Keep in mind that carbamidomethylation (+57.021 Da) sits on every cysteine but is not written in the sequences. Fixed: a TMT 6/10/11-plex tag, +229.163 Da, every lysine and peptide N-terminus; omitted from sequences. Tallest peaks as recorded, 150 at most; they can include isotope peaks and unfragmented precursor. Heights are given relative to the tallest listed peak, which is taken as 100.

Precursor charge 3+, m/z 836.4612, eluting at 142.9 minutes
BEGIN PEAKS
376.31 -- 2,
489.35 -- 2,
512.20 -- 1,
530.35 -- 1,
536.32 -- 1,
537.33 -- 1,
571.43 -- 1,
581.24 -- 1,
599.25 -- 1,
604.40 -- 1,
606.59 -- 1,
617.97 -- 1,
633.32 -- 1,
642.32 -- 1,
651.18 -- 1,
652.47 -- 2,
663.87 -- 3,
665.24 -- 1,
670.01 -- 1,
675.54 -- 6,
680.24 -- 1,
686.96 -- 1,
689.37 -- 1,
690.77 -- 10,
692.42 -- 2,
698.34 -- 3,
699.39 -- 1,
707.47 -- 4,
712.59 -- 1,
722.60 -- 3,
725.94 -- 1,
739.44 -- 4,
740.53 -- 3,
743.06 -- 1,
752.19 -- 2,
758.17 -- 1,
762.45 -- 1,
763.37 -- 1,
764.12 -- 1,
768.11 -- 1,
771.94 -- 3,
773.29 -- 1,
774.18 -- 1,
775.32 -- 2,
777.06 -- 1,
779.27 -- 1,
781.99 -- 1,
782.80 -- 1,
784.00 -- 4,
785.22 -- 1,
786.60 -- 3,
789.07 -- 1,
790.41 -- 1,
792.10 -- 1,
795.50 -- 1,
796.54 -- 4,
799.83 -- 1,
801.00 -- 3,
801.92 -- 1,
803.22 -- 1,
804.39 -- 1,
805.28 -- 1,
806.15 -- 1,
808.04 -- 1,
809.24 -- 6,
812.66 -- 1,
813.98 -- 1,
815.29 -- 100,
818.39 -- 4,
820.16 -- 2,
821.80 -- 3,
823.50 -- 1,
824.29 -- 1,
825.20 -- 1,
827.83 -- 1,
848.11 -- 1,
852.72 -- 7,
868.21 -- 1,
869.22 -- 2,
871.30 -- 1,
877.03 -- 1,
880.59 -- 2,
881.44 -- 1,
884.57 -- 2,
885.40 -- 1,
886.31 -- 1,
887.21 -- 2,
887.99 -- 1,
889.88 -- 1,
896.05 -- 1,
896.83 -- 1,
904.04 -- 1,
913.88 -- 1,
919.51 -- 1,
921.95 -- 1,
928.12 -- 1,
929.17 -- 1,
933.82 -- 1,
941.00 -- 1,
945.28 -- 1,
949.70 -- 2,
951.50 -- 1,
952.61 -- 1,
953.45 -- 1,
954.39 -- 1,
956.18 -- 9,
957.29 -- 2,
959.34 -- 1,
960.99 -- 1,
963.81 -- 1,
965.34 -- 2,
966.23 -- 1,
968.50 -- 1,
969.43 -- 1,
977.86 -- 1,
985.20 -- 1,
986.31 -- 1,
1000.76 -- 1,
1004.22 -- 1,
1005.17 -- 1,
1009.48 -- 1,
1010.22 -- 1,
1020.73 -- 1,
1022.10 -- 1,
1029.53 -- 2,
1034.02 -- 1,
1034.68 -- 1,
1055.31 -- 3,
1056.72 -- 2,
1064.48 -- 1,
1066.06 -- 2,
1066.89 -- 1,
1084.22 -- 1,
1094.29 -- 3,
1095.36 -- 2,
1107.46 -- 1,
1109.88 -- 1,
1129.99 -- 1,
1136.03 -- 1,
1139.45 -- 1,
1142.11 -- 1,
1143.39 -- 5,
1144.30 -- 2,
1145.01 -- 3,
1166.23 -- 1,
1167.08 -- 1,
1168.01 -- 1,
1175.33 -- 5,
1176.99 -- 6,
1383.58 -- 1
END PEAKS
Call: SGYQM[+15.9949]EKDELLSYIK - strong
Bond coverage: 7 of 14; Protein: CCA tRNA nucleotidyltransferase 1, mitochondrial (TRNT1, Q96Q11); Location: 418-432; Species: Homo sapiens
Peaks accounted for: y1 (376.31) | y3 (652.47) | b8-H2O²⁺ (698.34) | b8²⁺ (707.47) | y4 (739.44) | b9²⁺ (771.94) | y9²⁺ (784.00) | y5 (852.72)

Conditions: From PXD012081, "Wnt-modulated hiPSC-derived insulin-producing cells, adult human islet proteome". The specimen is from Homo sapiens. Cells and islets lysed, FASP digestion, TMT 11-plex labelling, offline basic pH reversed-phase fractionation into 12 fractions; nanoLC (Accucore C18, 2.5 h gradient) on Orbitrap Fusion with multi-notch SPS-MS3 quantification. The sample: run type: fraction series; material: hiPSC-derived pancreatic endocrine cells and adult pancreatic islets (mixed in TMT pool); extract: basic pH reversed-phase peptide fraction. The protein sample was treated with trypsin for digestion. Acquisition: CID on Orbitrap Fusion. Fragments were measured at unit resolution, so match them within 0.5 m/z.